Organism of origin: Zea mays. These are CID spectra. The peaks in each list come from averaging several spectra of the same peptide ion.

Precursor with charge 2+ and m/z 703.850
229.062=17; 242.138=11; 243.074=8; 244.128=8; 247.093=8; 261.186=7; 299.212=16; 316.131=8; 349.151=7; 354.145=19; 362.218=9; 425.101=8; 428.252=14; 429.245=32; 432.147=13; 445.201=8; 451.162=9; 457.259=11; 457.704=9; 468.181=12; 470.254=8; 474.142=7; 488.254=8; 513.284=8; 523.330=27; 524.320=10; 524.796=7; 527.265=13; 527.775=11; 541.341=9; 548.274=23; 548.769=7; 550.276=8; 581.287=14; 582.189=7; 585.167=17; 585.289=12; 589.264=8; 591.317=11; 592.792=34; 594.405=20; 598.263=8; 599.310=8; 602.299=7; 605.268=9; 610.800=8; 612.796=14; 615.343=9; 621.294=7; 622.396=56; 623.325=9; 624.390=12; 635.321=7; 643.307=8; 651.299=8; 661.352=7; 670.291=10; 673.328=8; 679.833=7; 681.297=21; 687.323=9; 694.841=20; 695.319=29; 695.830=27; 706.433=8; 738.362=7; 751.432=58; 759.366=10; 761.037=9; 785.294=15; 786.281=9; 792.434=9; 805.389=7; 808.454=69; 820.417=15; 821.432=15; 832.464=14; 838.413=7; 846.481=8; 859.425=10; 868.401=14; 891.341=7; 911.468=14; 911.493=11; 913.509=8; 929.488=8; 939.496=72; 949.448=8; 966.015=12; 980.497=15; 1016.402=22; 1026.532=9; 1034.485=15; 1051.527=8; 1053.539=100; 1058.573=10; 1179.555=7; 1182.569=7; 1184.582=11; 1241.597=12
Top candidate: GLRPVVEGMNMGF (very strong, 99%)
Monoisotopic mass: 1405.6846 Da | Bond coverage: 8 of 12 | Order not fixed by the main ion series: G1-V5
Fragment ions: y3 at 354.145, y4 at 468.181, y7 at 785.294, b5 at 523.330, b6 at 622.396, b7 at 751.432, b8 at 808.454, b9 at 939.496, b9²⁺ at 470.254, b10 at 1053.539, b10²⁺ at 527.265, b11 at 1184.582, b11²⁺ at 592.792, b12 at 1241.597, b12²⁺ at 621.294, y4-NH3 at 451.162, y5-NH3 at 582.189, b12-NH3²⁺ at 612.796, a3 at 299.212, a6 at 594.405, a9 at 911.493, parent-H2O²⁺ at 694.841, parent-NH3²⁺ at 695.319, int EGMN at 432.147, b10²⁺ isotope at 527.775, parent-NH3²⁺ isotope at 695.830